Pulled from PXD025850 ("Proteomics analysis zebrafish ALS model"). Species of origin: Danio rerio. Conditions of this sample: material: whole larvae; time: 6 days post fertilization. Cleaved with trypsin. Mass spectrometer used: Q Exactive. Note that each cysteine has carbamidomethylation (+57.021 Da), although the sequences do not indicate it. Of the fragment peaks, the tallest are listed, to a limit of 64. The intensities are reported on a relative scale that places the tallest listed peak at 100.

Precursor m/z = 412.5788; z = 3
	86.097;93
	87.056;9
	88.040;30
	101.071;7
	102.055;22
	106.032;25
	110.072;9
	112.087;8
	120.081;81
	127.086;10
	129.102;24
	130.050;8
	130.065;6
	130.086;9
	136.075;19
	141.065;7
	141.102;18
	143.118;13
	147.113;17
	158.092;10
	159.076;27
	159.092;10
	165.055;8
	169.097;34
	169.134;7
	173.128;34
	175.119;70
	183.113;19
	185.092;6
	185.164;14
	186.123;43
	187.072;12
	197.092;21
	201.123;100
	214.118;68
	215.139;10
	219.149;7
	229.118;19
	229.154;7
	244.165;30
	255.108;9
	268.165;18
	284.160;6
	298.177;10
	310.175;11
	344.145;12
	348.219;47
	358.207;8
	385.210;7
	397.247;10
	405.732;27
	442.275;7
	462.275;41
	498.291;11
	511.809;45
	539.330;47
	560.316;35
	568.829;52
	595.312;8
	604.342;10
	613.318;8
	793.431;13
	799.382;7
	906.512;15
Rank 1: VNVLDRPGPIR - 99%
Modifications: none | Molecular formula: C54H94N18O15 | Error: -0.0 ppm | Protein match: Titin isoform X1 (ttn.1, A0AC58GHJ4) | Position in protein: 12571-12581 | Organism: Danio rerio
Annotated peaks: 175.12: y_1+; 442.28: y_4+; 539.33: y_5+; 348.22: y_6++; 405.73: y_7++; 462.28: y_8++; 511.81: y_9++; 568.83: y_10++; 214.12: b_2+; 158.09: y_1-NH3+; 793.43: y_7-NH3+; 906.51: y_8-NH3+; 560.32: y_10-NH3++; 197.09: b_2-NH3+; 186.12: a_2+; 201.12: int LD-CO; 229.12: int LD; 268.17: int GPI; 86.10: L/I immonium; 87.06: N immonium; 88.04: D immonium; 112.09: R-NH3 immonium